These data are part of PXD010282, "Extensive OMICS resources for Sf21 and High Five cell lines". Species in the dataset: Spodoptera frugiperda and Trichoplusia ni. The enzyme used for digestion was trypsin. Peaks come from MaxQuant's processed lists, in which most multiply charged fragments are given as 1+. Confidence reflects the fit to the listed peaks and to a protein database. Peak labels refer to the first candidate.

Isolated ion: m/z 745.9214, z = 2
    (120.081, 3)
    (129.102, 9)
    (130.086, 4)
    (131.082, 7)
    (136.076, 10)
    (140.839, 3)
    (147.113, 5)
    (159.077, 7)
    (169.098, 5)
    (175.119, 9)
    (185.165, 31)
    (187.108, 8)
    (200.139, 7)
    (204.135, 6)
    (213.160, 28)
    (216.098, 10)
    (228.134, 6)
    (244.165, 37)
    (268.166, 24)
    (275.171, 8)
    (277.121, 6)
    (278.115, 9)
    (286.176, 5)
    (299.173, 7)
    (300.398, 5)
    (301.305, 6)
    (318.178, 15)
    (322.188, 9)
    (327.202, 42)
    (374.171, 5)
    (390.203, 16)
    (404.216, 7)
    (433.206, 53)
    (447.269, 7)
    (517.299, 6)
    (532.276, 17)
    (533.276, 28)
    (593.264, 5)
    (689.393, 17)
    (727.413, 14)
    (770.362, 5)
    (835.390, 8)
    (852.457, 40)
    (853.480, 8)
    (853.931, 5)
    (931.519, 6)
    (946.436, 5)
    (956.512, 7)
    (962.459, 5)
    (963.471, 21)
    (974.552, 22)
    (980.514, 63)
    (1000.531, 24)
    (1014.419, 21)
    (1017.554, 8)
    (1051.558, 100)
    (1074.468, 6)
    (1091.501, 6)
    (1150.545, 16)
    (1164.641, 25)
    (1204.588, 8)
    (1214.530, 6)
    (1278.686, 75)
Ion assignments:
175.119 → y1 +R
447.269 → y4 +SGK
689.393 → y6 +EI
852.457 → y7 +Y
980.514 → y8 +Q
1051.558 → y9 +A
1164.641 → y10 +L
1278.686 → y11 +N
213.160 → b2 +IV
327.202 → b3 +N
185.165 → a2
200.139 → NL-CO internal
228.134 → NL internal
299.173 → NLA internal
136.076 → immonium Y
Interpretation: IVNLAQYEISGKR, probability 99%
PTMs: none
Calculated mass: 1489.8253 Da
Precursor mass error: +2.0 ppm
Backbone bonds with an ion: 8 of 12
From protein: Alpha-tocopherol transfer protein-like (LOC113506549, A0A7E5WWH2)
Location: 83-95
Species: Trichoplusia ni
Neutral mass: 1489.828 Da
Order not shown by the fragments: I1-V2, E8-I9, S10-K12